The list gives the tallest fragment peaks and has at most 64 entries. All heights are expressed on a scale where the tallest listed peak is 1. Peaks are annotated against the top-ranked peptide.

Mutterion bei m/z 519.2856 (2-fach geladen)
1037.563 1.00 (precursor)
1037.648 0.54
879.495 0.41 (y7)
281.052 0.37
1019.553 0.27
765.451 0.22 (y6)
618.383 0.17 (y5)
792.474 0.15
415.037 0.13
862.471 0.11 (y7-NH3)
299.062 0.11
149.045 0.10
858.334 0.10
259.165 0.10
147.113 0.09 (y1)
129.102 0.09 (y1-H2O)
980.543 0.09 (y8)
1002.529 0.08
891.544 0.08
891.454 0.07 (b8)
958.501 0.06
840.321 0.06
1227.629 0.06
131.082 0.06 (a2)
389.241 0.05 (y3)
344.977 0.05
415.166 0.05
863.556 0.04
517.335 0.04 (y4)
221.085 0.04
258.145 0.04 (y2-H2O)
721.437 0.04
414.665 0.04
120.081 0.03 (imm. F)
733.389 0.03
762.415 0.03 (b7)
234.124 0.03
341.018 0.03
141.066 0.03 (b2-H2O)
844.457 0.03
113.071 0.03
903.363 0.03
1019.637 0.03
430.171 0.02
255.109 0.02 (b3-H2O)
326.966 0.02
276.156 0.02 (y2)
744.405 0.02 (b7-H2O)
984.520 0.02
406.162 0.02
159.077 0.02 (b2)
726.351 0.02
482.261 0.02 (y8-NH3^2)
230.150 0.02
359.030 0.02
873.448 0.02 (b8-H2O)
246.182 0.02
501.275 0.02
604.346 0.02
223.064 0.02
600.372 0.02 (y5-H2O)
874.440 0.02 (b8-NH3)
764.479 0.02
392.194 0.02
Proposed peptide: GTNFTKLEK (confident)
Calculated mass: 1036.5553 Da
Intensity explained: 48%
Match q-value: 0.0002
Source protein: Thioredoxin domain-containing protein 9 (TXNDC9, O14530)
Position in protein: 203-211
Organism: Homo sapiens
Neutral mass: 1036.557 Da
Order not fixed by the main ion series: none

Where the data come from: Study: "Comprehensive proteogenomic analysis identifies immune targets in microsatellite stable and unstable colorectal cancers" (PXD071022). In terms of species, the sample is from Homo sapiens. The sample: material: primary tumor tissue (colon); clinical group: colorectal adenocarcinoma; extract: HLA class I peptides (W6/32 immunoprecipitation). Which protease was used? None; the peptides were measured undigested. Analysis was carried out on Orbitrap Ascend.